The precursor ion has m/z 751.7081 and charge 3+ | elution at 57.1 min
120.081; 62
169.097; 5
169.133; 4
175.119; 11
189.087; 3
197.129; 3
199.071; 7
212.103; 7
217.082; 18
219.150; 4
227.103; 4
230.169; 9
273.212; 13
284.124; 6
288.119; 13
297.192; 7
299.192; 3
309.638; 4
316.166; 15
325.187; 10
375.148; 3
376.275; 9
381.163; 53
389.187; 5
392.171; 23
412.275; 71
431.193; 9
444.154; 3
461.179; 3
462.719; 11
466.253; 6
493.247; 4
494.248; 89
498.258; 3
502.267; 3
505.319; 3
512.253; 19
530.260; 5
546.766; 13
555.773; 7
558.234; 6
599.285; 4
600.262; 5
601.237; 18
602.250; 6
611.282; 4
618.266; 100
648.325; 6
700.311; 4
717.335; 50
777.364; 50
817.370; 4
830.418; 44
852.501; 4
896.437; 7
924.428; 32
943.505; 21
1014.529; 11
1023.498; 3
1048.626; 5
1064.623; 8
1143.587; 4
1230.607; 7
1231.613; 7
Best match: (tmt)-C(triox)LPGEFVSEALLVPEGC(cam)R
Probability: 90%
Alternatives: none close
Modified residues: a TMT 6/10/11-plex tag on the N-terminus, trioxidation on C1 and carbamidomethylation on C17 | Theoretical neutral mass: 2252.1020 Da | Precursor error: +0.2 ppm | Intensity explained: 73% | Backbone bonds with an ion: 14 of 17 | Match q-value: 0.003 | Organism: Homo sapiens | Neutral mass: 2252.102 Da | Order not fixed by the main ion series: P3-G4, P14-E15, G16-C17
Interpreted peaks: immonium F (120.081), int. VP-CO (169.133), y1 (175.119), int. SE-CO (189.087), int. VP (197.129), int. SE-H2O (199.071), int. SE (217.082), int. PE (227.103), cleaved tag (230.169), int. PGE (284.124), int. SEA (288.119), y5++ (309.638), y3-NH3 (375.148), b1 (381.163), y3 (392.171), int. PGEF (431.193), int. PEGC(cam) (444.154), a2 (466.253), b2 (494.248), int. PGEFV (530.260), y5-H2O (600.262), y5-NH3 (601.237), y5 (618.266), b4 (648.325), y6-NH3 (700.311), y6 (717.335), b5 (777.364), y7 (830.418), a6 (896.437), b6 (924.428), y8 (943.505), y9 (1014.529), b7 (1023.498), y10 (1143.587), y11 (1230.607), y11 13C (1231.613)

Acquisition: The sample material stems from Homo sapiens. The study characterizes the vitreous proteome and phosphoproteome of patients with idiopathic epiretinal membrane, compared with patients with idiopathic macular hole as controls, to find fibrosis-related biomarkers and therapeutic targets. Samples were TMT-labelled and pooled, with parallel reaction monitoring used for verification. Recorded for this sample: material: vitreous humor. Peptides were produced with trypsin as the protease. Acquired on Orbitrap Exploris 480 with HCD.